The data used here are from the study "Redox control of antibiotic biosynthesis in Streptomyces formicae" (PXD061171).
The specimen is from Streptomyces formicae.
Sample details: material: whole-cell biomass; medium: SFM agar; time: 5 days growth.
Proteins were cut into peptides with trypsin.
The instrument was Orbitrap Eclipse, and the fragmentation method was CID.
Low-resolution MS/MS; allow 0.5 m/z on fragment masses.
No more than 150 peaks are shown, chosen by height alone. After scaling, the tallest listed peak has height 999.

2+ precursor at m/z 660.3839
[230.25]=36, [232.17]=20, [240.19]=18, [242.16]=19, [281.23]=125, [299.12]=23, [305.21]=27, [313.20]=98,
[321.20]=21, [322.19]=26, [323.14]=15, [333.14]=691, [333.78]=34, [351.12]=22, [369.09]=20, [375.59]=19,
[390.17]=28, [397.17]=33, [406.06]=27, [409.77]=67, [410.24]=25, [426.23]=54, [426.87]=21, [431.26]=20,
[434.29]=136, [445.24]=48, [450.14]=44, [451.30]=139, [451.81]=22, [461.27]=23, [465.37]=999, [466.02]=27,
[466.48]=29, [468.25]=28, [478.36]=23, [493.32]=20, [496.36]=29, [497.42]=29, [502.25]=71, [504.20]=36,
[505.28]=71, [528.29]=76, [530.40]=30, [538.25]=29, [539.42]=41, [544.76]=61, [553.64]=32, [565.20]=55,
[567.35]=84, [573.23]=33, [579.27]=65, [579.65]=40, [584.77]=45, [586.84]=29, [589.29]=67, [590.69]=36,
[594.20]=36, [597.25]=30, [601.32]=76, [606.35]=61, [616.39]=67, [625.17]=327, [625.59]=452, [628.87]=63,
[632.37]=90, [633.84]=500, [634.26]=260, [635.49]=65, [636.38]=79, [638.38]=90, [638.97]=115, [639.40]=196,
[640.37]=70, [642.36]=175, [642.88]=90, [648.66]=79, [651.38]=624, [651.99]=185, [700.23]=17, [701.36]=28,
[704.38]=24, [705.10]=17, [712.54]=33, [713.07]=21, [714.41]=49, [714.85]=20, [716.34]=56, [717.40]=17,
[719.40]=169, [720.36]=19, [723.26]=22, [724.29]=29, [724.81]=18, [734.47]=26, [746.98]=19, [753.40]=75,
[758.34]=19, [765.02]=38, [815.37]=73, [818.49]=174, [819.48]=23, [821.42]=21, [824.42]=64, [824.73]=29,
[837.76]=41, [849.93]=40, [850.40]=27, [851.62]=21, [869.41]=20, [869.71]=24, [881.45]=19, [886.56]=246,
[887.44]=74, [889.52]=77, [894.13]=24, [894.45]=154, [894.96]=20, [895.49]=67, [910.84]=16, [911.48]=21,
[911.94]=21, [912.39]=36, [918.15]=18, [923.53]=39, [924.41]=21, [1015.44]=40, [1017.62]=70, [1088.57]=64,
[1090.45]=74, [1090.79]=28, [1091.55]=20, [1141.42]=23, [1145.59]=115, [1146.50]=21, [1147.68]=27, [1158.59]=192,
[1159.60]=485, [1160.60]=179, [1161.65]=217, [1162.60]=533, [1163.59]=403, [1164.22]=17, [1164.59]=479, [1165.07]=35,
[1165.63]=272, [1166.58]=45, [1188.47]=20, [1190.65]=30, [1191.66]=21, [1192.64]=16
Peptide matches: {"(tmtpro)-EATIVAQAGR": "90%"}
PTMs: a TMTpro tag on the N-terminus | Elemental formula: C50[13C]7H99N15[15N]2O18 | Calculated monoisotopic mass: 1318.7530 Da | Mass error: +0.2 ppm | Cleavages seen: 9 of 9 | Protein match: Protein translocase subunit SecA (secA, A0A291Q9L4) | Residues: 485-494 | Organism: Streptomyces formicae | Stretches of unproven order: none
Matched peaks: 232.17 (y2+) | 431.26 (y4+) | 502.25 (y5+) | 601.32 (y6+) | 714.41 (y7+) | 886.56 (y9+) | 434.29 (b1+) | 505.28 (b2+) | 606.35 (b3+) | 719.40 (b4+) | 818.49 (b5+) | 889.52 (b6+) | 1017.62 (b7+) | 1088.57 (b8+) | 1145.59 (b9+) | 701.36 (b4-H2O+) | 651.38 (prec-H2O++) | 720.36 (b4+ 13C) | 819.48 (b5+ 13C) | 887.44 (y9+ 13C) | 1146.50 (b9+ 13C)